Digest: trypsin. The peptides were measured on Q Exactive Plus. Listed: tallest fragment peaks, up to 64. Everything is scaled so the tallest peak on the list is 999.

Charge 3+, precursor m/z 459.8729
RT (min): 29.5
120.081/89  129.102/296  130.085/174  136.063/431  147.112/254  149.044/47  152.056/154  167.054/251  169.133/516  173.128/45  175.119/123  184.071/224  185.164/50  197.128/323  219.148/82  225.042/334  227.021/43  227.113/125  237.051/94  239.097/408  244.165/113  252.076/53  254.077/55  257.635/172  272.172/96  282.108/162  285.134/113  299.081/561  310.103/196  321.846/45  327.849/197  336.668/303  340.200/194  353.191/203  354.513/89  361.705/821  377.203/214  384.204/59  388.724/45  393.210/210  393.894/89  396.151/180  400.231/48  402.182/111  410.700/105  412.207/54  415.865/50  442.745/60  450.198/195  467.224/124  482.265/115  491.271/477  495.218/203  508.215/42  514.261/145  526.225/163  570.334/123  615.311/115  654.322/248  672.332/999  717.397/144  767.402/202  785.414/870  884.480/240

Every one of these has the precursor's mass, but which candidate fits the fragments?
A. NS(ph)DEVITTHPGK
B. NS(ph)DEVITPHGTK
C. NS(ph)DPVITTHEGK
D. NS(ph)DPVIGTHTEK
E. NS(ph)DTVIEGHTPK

(D)

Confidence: confident
Fragment ions: [(672.332, "y6"), (785.414, "y7"), (169.133, "int. PV-CO"), (491.271, "y9^2"), (197.128, "int. PV"), (336.668, "y6^2"), (129.102, "y1-H2O"), (147.112, "y1"), (654.322, "y6-H2O"), (884.480, "y8"), (184.071, "b2-H3PO4"), (377.203, "y3"), (393.210, "y7^2"), (495.218, "b5-H3PO4"), (767.402, "y7-H2O"), (327.849, "y9^3"), (396.151, "b4-H3PO4"), (130.085, "y1-NH3"), (257.635, "y4^2"), (514.261, "y4"), (615.311, "y5"), (482.265, "y9-H2O^2"), (442.745, "y8^2"), (384.204, "y7-H2O^2")]